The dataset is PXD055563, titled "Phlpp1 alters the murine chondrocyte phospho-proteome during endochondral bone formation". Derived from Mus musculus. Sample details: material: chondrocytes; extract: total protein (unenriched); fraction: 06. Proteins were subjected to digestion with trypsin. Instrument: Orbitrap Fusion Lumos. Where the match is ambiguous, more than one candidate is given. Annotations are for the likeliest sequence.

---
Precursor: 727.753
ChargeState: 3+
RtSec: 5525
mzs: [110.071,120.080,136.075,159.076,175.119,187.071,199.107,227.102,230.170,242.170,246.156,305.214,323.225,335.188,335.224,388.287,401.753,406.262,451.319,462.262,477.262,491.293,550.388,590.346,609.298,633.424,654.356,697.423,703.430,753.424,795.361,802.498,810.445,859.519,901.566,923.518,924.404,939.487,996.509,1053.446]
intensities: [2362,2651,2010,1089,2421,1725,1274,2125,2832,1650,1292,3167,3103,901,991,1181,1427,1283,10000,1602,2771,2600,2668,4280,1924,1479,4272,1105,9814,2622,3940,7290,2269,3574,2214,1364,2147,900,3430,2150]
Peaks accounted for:
* 451.32 = y1
* 550.39 = y2
* 697.42 = y3
* 923.52 = y5
* 462.26 = y5^2+
* 477.26 = b2
* 590.35 = b3
* 703.43 = b4
* 802.50 = b5
* 901.57 = b6
* 633.42 = y3-CH4SO
* 859.52 = y5-CH4SO
* 305.21 = whole tag
Likeliest peptide: (tmtpro)-GDILVVATGQPEM(ox)VK(tmtpro)
ID confidence: firm
Other possibilities: none close
Modifications: a TMTpro tag on the N-terminus, oxidation on M13 and a TMTpro tag on K15 | Formula: C84[13C]14H167N19[15N]4O29S | Monoisotopic mass: 2180.2372 Da | Intensity explained: 48% | Bond coverage: 9 of 14 | Observed mass: 2180.237 Da